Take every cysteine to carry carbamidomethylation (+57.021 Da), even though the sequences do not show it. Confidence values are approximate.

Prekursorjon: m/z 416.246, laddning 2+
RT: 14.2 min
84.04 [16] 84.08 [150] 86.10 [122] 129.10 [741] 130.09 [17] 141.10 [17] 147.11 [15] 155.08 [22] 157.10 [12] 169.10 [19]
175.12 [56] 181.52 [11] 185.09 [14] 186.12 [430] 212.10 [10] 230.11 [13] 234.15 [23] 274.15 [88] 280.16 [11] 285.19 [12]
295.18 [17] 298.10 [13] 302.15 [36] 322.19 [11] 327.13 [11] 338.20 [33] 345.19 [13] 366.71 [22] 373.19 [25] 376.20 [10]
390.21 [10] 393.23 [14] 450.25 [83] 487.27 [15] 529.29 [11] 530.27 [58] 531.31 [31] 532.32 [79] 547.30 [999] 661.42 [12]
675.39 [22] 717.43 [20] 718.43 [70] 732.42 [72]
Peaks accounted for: 84.08 K-NH3 immonium, 129.10 a2, 155.08 PG internal, 157.10 b2, 175.12 y1, 186.12 GK internal, 274.15 y5 2+, 285.19 b3, 302.15 PGF internal, 338.20 y6 2+, 366.71 y7 2+, 373.19 PGFA internal, 376.20 y3-NH3, 393.23 y3, 450.25 y4, 530.27 y5-NH3, 547.30 y5, 675.39 y6, 732.42 y7
Match: VGKPGFAR 99%
Formula: C38H62N12O9 | Theoretical neutral mass: 830.4763 Da | Neutral mass: 830.477 Da

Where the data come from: The sample under study is from Lathyrus oleraceus. Sample conditions: material: chloroplast membrane fraction; extract: sucrose gradient membrane fraction, in-gel tryptic digest. enzyme=trypsin. The mass spectrometer was Orbitrap Eclipse.